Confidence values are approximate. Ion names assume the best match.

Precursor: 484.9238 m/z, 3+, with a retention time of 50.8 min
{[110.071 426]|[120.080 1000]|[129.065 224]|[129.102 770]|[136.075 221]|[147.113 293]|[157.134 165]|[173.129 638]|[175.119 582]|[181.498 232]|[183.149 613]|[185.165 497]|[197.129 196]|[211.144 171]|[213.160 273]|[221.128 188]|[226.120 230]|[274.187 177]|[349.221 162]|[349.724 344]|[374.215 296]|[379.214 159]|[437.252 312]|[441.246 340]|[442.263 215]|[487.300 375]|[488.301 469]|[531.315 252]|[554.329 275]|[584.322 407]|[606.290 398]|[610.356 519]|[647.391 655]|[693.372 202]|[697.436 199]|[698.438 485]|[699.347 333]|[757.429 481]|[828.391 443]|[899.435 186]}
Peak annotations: 175.119 = y1 +R | 274.187 = y2 +V | 437.252 = y3 +Y | 584.322 = y4 +F | 699.347 = y5 +D | 828.391 = y6 +E | 899.435 = y7 +A | 441.246 = b4 | 221.128 = b4++ | 554.329 = b5 +L | 120.080 = immonium F | 136.075 = immonium Y
Shortlist:
- KSPQLAEDFYVR, probability 90%
Elemental formula: C66H101N17O20 | Calculated monoisotopic mass: 1451.7409 Da | Precursor mass error: +6.0 ppm | Bonds covered: 8 of 11 | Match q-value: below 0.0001 | Protein: VOC domain-containing protein (TGME49_205130, S8F2M0) | Position in protein: 4335-4346 | Measured neutral mass: 1451.750 Da

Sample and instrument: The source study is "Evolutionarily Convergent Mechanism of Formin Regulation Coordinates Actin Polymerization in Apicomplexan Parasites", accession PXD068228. Organism of origin: Toxoplasma gondii ME49. The sample: strain: ME49; extract: in-gel tryptic digest. Proteins were subjected to digestion with trypsin. Instrument for these spectra: Orbitrap Eclipse.